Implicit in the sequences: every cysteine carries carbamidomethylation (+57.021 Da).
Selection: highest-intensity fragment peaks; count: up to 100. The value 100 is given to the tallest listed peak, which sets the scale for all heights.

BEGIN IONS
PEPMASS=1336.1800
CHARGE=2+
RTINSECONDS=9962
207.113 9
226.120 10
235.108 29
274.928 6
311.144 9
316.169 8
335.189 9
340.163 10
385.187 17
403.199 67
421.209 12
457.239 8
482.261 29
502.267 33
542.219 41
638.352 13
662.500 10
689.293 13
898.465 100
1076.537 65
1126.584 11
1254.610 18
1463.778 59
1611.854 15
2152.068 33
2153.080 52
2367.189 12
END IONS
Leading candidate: SFVSVPQNSDFPIQNLPYGVFSTK (90%)
Mods: none | Formula: C124H183N29O37 | Precursor mass error: +4.7 ppm | Protein: Fumarylacetoacetase (fah-1, Q94272) | Neutral mass: 2670.345 Da
Fragment assignments: a2 at 207.113 | internal PQ at 226.120 | b2 at 235.108 | b3-H2O at 316.169 | y3 at 335.189 | internal PQN at 340.163 | b4-H2O at 403.199 | b4 at 421.209 | y4 at 482.261 | b5-H2O at 502.267 | internal PQNSD at 542.219 | y6 at 638.352 | y8 at 898.465 | y19 2+ at 1076.537 | y13 at 1463.778 | y19 at 2152.068 | y19 isotope at 2153.080

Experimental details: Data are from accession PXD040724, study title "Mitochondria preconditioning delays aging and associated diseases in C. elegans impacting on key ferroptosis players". Species of origin: Caenorhabditis elegans. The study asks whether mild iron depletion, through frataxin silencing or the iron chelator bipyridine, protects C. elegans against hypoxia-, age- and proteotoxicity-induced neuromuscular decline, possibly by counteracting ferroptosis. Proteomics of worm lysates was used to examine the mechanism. The sample: material: whole worms; extract: tryptic digest of worm lysate. Enzyme: trypsin. Instrument = Q Exactive.